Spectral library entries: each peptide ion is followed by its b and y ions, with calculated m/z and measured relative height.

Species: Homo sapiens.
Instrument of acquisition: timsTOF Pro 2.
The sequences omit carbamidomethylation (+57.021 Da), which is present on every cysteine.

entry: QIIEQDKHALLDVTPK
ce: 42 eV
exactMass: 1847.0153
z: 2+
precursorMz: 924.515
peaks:
444.28 : 100% y4
484.28 : 36% b4
559.31 : 38% y5
727.36 : 15% b6
785.48 : 45% y7
993.57 : 33% y9
1121.67 : 17% y10
1236.69 : 35% y11
1404.75 : 32% b12

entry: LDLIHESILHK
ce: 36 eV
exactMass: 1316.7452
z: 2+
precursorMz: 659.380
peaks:
284.17 : 100% y2
342.20 : 65% b3
397.26 : 43% y3
455.29 : 36% b4
592.35 : 80% b5
597.37 : 45% y5
721.39 : 32% b6
726.41 : 33% y6
808.42 : 48% b7
863.47 : 73% y7
921.50 : 25% b8
976.56 : 59% y8
1034.59 : 32% b9
1171.65 : 32% b10
1204.67 : 21% y10

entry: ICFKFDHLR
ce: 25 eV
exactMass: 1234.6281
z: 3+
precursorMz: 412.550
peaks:
288.20 : 32% y2
408.23 : 71% y6++
425.26 : 100% y3
481.76 : 16% y7++
540.29 : 58% y4
687.36 : 98% y5
815.45 : 80% y6

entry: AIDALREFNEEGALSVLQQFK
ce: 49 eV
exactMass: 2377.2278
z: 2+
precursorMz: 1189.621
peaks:
484.28 : 33% b5
663.38 : 43% y5
762.45 : 70% y6
849.48 : 37% y7
1033.60 : 37% y9
1219.67 : 33% y11
1288.62 : 43% b11
1416.68 : 100% b13